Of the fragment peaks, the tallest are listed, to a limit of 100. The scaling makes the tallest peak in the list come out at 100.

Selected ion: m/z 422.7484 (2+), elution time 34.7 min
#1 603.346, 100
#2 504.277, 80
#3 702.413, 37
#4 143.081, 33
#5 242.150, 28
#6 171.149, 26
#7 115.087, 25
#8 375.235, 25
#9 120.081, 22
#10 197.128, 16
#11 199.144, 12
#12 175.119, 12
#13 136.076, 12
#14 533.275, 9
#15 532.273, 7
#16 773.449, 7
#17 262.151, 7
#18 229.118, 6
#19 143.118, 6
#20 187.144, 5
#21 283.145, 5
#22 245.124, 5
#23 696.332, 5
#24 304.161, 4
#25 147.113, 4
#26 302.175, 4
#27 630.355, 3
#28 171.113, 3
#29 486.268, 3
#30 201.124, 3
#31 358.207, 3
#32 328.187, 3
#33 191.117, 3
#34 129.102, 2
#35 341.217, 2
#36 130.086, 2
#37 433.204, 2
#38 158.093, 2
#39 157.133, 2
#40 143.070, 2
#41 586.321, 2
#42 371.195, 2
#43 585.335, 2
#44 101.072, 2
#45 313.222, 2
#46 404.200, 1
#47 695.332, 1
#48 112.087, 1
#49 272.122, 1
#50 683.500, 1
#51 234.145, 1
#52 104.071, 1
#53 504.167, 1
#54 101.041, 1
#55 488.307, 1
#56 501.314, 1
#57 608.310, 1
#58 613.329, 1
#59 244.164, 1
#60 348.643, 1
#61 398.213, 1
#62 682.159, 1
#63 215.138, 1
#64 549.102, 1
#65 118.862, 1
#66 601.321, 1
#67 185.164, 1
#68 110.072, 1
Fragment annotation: 175.119 (y1 +R); 262.151 (y2 +S); 375.235 (y3 +I); 504.277 (y4 +E); 603.346 (y5 +V); 302.175 (y5^2+); 702.413 (y6 +V); 773.449 (y7 +A); 143.081 (b2 +AA); 242.150 (b3 +V); 341.217 (b4 +V); 158.093 (y1-NH3); 245.124 (y2-NH3); 358.207 (y3-NH3); 486.268 (y4-H2O); 585.335 (y5-H2O); 586.321 (y5-NH3); 115.087 (a2); 313.222 (a4); 143.118 (int(AV-CO)); 171.113 (int(AV)); 171.149 (int(VV-CO)); 199.144 (int(VV)); 201.124 (int(IS)); 229.118 (int(VE)); 328.187 (int(VVE)); 112.087 (imm(R-NH3))
Candidate sequences:
1) AAVVEISR - very strong
Mods: none
Calculated mass: 843.4814 Da
Mass error: +1.0 ppm
Organism: Marchantia polymorpha
Precursor neutral mass: 843.482 Da
Order not fixed by the main ion series: none

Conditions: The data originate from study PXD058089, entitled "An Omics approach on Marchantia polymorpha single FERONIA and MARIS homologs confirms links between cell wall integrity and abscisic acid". Sample origin: Marchantia polymorpha. Sample details: run type: fraction series; material: thallus with rhizoids; pooled conditions: Tak-1, Tak-2, Mpfer-1, Mpmri-1; extract: strong cation exchange fractionation; fraction: SCX fraction 6. The peptides result from digestion with trypsin. Setup: Q Exactive Plus, HCD.